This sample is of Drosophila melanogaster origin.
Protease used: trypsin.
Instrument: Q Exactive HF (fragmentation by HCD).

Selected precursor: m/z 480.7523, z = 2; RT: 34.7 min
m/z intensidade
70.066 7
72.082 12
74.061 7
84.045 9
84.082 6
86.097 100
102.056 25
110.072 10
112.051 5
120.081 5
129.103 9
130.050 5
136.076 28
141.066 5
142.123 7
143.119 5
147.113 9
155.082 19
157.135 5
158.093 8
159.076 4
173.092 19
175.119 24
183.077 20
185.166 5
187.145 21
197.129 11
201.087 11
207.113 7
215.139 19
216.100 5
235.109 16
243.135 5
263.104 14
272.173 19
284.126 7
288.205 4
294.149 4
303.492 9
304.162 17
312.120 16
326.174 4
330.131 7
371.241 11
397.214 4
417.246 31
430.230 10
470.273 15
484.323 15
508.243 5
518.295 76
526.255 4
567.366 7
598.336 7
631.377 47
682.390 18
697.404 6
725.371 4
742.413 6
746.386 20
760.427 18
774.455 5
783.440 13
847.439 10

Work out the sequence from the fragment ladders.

Neutral precursor mass: 959.490 Da, from m/z 480.7523 at charge 2+.

y ladder, starting at 19.018 for water plus a proton, read from the C-terminus:
y1 175.119: +156.101 = R
y2 304.162: +129.043 = E
y3 417.246: +113.084 = L/I
y4 518.295: +101.049 = T
y5 631.377: +113.082 = L/I
y6 760.427: +129.050 = E
From the last y ion to the whole peptide (MH+): 200.07 = a mass that would fit A + E, or C + P

b series, N-terminal end first, starting from the mass of a proton (1.007):
b2 201.087: +200.080 = a mass that would fit A + E, or C + P
b3 330.131: +129.044 = E

So far the sequence reads <gap 200.080>ELTLER, with masses in place of the unread parts. Any L could be I.

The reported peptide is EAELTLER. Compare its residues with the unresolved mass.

Gap 200.080 -> EA (200.080)
The peptide's calculated mass is 959.492 Da.

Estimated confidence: very strong, 99%
Annotated peaks: imm. T (74.061), imm. E-H2O (84.045), imm. L/I (86.097), a1 (102.056), y1-NH3 (158.093), a2 (173.092), y1 (175.119), b2-H2O (183.077), b2 (201.087), internal-EL (243.135), y2 (304.162), b3-H2O (312.120), b3 (330.131), y3 (417.246), y4 (518.295), b5-H2O (526.255), y5 (631.377), y6-H2O (742.413), y6 (760.427)
Likely also present: ITDM[Oxidation]IVPR (2+, m/z 480.76): b2 (215.139), y2 (272.173), y3 (371.241), y4 (484.323), y6 (746.386), y7 (847.439)